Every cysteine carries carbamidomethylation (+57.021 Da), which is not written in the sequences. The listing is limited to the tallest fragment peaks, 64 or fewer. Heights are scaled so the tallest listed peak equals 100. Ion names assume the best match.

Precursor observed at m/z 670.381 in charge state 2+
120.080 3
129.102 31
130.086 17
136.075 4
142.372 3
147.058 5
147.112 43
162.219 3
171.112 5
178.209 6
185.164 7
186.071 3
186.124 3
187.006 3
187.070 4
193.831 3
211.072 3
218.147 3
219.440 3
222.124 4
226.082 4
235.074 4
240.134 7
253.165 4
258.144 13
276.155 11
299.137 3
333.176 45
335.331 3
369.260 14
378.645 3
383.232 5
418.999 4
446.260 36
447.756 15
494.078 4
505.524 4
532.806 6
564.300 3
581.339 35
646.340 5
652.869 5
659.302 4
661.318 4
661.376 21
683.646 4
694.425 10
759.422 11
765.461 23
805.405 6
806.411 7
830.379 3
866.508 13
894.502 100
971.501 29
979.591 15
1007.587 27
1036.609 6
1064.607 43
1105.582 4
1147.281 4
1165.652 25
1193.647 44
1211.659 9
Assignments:
y1	147.11
y2	276.16
y3	333.18
y4	446.26
y6	646.34
y7	759.42
y9	971.50
y10²⁺	564.30
b3	369.26
b5	581.34
b6	694.43
b7	765.46
b7²⁺	383.23
b8	894.50
b8²⁺	447.76
b9	1007.59
b10	1064.61
b10²⁺	532.81
b11	1193.65
y1-H2O	129.10
y1-NH3	130.09
y2-H2O	258.14
a2	185.16
a8	866.51
a9	979.59
a10	1036.61
a11	1165.65
precursor-H2O²⁺	661.38
internal LG	171.11
internal GE	187.07
Peptide candidates:
- VLRPDIAELGEK: 99%
Elemental formula: C59H102N16O19 | Monoisotopic mass: 1338.7507 Da | Backbone bonds with an ion: 9 of 11 | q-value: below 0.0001 | From protein: Membrane protein insertase YidC (yidC, A5FHA5) | Species: Flavobacterium johnsoniae | Neutral mass: 1338.747 Da | Order not shown by the fragments: V1-L2, P4-D5

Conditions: The biological material was derived from Flavobacterium johnsoniae UW101. Sample conditions: strain: UW101; extract: SDS-PAGE gel bands, trypsin digest. The protease here was trypsin. Note that the instrument was Orbitrap Fusion Lumos.